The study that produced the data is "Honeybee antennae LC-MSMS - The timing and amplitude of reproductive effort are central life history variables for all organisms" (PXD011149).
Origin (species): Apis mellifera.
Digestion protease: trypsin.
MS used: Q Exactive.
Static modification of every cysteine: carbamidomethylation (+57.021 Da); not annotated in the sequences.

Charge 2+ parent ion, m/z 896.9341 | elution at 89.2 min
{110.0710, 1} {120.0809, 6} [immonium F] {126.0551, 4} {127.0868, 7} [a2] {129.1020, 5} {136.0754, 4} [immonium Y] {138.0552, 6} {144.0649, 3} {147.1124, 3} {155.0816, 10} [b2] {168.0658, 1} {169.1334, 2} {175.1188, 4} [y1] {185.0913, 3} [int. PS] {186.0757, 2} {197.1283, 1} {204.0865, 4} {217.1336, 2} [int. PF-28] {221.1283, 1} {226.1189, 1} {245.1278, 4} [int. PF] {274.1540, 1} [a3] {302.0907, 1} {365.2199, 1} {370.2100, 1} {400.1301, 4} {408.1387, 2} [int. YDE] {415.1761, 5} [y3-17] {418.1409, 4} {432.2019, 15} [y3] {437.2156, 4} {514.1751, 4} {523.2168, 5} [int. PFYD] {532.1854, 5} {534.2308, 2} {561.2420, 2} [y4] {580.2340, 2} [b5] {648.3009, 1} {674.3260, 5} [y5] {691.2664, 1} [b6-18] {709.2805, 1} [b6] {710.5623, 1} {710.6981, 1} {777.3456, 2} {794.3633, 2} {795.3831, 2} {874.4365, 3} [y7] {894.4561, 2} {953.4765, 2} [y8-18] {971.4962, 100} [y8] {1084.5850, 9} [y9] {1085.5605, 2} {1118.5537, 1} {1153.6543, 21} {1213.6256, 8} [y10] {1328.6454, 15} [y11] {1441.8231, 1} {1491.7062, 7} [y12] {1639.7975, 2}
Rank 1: GPFYDEIPSILEPCR
Certainty: 0.99
Not ruled out: none in contention
Modifications: only the fixed ones | Formula: C81H121N19O25S | Calculated mass: 1791.8502 Da | Share of listed intensity explained: 69% | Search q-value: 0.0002 | Measured neutral mass: 1791.854 Da | Stretches of unproven order: G1-P2, S9-I10, P13-C14